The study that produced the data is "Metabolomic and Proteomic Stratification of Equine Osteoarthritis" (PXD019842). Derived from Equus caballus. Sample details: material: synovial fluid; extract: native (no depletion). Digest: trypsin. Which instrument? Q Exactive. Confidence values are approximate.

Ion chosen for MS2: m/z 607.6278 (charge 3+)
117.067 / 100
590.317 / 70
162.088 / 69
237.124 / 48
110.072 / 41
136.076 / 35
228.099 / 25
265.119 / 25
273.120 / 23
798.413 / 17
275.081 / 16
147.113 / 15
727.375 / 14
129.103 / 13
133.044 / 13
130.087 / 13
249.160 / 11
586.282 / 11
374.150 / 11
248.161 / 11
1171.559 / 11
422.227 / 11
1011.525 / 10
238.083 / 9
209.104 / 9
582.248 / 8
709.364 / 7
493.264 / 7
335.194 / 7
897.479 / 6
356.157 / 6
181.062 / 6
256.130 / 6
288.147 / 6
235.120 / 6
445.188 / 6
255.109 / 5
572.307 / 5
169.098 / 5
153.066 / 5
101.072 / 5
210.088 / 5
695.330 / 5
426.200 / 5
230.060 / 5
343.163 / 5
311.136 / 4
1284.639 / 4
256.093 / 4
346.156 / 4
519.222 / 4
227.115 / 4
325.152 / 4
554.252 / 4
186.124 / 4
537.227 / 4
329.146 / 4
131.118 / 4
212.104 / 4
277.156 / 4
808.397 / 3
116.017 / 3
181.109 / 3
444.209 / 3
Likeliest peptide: (+57.02)-SQTYIC(+57.02)NVAHPASSTK
Match probability: 0.70
Observed mass: 1819.862 Da
What each peak is: a1 at 117.067, y6 at 590.317, internal TY-CO at 237.124, H immonium at 110.072, Y immonium at 136.076, internal TY at 265.119, b2 at 273.120, y8 at 798.413, internal C(+57.02)N at 275.081, y1 at 147.113, y7 at 727.375, y1-H2O at 129.103, C(cam) immonium at 133.044, y1-NH3 at 130.087, internal YI-CO at 249.160, y11^2 at 586.282, internal C(+57.02)NV at 374.150, y2 at 248.161, y11 at 1171.559, y4 at 422.227, y10 at 1011.525, internal AH at 209.104, y7-H2O at 709.364, y5 at 493.264, y3 at 335.194, y9 at 897.479, b3-H2O at 356.157, internal PAS at 256.130, internal HP at 235.120, internal C(+57.02)NVA at 445.188, b2-H2O at 255.109, y6-H2O at 572.307, internal PA at 169.098, Q immonium at 101.072, internal PASS at 343.163, y12 at 1284.639, b2-NH3 at 256.093, b4-H2O at 519.222, b4 at 537.227, internal YI at 277.156, internal AH-CO at 181.109, internal PASST at 444.209